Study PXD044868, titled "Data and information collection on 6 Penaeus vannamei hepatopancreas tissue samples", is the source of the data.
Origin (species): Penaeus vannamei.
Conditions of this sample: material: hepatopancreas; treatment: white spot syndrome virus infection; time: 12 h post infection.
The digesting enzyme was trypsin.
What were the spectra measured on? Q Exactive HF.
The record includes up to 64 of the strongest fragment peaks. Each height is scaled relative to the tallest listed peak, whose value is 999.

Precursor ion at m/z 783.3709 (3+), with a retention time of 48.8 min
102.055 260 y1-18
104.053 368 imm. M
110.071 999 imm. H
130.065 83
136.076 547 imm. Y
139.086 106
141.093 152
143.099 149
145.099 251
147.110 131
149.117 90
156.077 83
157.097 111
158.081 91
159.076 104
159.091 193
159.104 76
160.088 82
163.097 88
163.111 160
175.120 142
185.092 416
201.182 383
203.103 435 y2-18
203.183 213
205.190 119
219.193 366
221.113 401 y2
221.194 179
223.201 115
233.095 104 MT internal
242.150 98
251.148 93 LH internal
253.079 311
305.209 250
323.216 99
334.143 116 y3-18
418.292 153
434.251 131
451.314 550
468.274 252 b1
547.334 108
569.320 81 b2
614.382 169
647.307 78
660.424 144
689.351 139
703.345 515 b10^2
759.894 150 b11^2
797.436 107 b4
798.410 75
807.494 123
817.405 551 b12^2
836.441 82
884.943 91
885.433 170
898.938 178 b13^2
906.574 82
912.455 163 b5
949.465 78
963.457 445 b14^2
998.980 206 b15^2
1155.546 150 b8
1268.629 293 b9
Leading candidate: (itraq8)-YTLDDEGGLHIDYEAMTT [almost certain]
Chemical formula: C95[13C]7H154N23[15N]O37S | Theoretical neutral mass: 2347.0833 Da | Share of listed intensity explained: 48% | Bonds covered: 13 of 17 | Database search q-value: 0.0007 | Species: Penaeus vannamei | Observed mass: 2347.091 Da | Stretches of unproven order: L3-D4, E6-G8